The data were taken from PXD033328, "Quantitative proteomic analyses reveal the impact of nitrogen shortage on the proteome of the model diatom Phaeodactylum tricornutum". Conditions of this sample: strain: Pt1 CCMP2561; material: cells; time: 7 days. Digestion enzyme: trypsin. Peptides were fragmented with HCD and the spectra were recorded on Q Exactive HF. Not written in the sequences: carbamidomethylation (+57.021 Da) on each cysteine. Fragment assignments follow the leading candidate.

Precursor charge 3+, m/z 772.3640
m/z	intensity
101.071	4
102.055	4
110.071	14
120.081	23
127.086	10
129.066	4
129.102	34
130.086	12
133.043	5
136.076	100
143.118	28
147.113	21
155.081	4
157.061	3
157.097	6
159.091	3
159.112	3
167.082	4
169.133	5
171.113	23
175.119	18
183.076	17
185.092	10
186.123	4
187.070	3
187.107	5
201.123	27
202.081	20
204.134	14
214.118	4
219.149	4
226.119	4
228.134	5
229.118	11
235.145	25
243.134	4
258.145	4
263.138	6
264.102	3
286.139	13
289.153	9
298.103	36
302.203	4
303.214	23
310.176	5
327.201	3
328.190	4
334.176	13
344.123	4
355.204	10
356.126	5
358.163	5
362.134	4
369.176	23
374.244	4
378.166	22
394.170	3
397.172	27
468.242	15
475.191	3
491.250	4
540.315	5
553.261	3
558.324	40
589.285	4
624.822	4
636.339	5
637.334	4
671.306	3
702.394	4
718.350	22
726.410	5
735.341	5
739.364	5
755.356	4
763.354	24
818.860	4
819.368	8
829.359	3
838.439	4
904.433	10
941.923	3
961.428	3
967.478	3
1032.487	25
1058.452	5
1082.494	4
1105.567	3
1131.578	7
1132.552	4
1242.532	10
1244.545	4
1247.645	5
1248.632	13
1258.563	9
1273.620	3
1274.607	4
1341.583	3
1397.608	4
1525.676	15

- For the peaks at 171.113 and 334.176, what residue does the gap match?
  The distance between the peaks is 163.063, which fits the residue mass of tyrosine (Y), 163.063.

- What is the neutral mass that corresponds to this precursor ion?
  Result 2314.070 Da; calc: (m/z − 1.00728) × 3.

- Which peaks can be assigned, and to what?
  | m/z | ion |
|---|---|
| 102.055 | Imm-E |
| 129.102 | y(1)-H2O |
| 130.086 | y(1)-NH3 |
| 133.043 | Imm-C(cam) |
| 136.076 | Imm-Y |
| 143.118 | a(2) |
| 147.113 | y(1) |
| 171.113 | b(2) |
| 310.176 | y(2) |
| 334.176 | b(3) |
| 378.166 | internal-YVD |
| 468.242 | y(4) |
| 491.250 | internal-YVDL |
| 671.306 | y(11)(2+) |
| 739.364 | y(6) |
| 763.354 | y(13)(2+) |
| 818.860 | y(14)-H2O(2+) |
| 819.368 | y(14)-NH3(2+) |
| 838.439 | y(7) |
| 941.923 | y(16)(2+) |
| 967.478 | y(8) |
| 1082.494 | y(9) |
| 1242.532 | y(10) |
| 1525.676 | y(13) |

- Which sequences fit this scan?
  AVYVDLEPSVCDEVRN(deam)GTYK
How sure: firm, 98%